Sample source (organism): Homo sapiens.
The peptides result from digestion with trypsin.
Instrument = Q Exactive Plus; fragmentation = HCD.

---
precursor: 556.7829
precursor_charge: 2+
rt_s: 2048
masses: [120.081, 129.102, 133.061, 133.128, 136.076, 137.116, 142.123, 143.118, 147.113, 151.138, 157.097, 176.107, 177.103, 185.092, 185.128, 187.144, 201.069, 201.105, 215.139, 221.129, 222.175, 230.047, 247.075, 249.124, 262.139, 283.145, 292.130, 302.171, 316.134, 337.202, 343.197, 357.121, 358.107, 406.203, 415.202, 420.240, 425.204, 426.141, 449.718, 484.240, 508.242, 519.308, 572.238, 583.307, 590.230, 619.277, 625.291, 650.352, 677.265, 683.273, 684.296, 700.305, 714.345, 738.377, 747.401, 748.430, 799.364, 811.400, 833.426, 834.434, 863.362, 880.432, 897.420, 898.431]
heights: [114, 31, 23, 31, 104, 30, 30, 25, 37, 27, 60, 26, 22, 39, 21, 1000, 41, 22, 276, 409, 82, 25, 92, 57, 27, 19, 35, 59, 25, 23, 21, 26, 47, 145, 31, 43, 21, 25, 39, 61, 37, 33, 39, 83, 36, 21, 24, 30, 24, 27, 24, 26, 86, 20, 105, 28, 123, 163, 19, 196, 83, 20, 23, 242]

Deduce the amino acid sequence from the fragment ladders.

The 2+ precursor ion, m/z 556.7829, has neutral mass 1111.551 Da.

Beginning at water plus a proton (19.018), read the y ions from the C-terminus:
y1 151.138: +132.120 = K(+4.03)
y2 222.175: +71.037 = A
y3 337.202: +115.027 = D
y4 484.240: +147.038 = M(+15.99)
y5 583.307: +99.067 = V
y6 714.345: +131.038 = M
y7 811.400: +97.055 = P
y8 898.431: +87.031 = S
Gap from the last y ion to MH+: 214.13 = a gap consistent with L/I + T

Series: b; read from: N-terminus; start: a proton (1.007):
b2 215.139: +214.132 = a gap consistent with L/I + T
b3 302.171: +87.032 = S

From these steps alone: <gap 214.132>SPMVM(ox)DAK(+4).

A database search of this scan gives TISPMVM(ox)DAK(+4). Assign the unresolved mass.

214.132: TI, 214.132 by calculation
Total: 1111.556 Da calculated, 1111.551 Da from the precursor.

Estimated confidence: confident, 99%
Ions assigned:
151.138	y1
222.175	y2
337.202	y3
484.240	y4
583.307	y5
714.345	y6
811.400	y7
406.203	y7^2
898.431	y8
449.718	y8^2
215.139	b2
302.171	b3
133.128	y1-18
420.240	y4-64
519.308	y5-64
650.352	y6-64
747.401	y7-64
834.434	y8-64
187.144	a2
157.097	int SP-28
185.092	int SP
316.134	int SPM
415.202	int SPMV
590.230	int PMVM(ox)D